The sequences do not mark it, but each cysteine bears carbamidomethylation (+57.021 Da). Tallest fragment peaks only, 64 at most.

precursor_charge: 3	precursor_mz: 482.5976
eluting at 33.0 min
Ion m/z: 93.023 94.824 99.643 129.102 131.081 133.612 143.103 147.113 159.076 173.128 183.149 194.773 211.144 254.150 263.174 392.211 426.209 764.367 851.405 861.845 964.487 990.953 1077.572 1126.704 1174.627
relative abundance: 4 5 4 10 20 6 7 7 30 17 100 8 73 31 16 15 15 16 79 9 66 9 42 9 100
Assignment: ASLPLLSNTNCKK (confidence 0.99)
PTMs: only the fixed ones
Chemical formula: C61H108N18O20S
Calculated monoisotopic mass: 1444.7708 Da
Mass error: +0.1 ppm
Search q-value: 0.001
Precursor neutral mass: 1444.771 Da
Termini: one end was not made by the enzyme
Residues the ladder does not order: A1-S2, N8-K12
Peak labels: 147.113: y(1)+, 764.367: y(6)+, 851.405: y(7)+, 426.209: y(7)++, 964.487: y(8)+, 1077.572: y(9)+, 1174.627: y(10)+, 392.211: y(10)+++, 159.076: b(2)+, 129.102: y(1)-H2O+, 254.150: b(3)-H2O+, 131.081: a(2)+, 183.149: int LP-CO, 211.144: int LP

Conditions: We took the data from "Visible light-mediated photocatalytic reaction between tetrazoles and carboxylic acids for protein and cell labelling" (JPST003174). Sample details: material: chymotrypsinogen protein. Proteins were subjected to digestion with trypsin. Note that fragmentation was by HCD.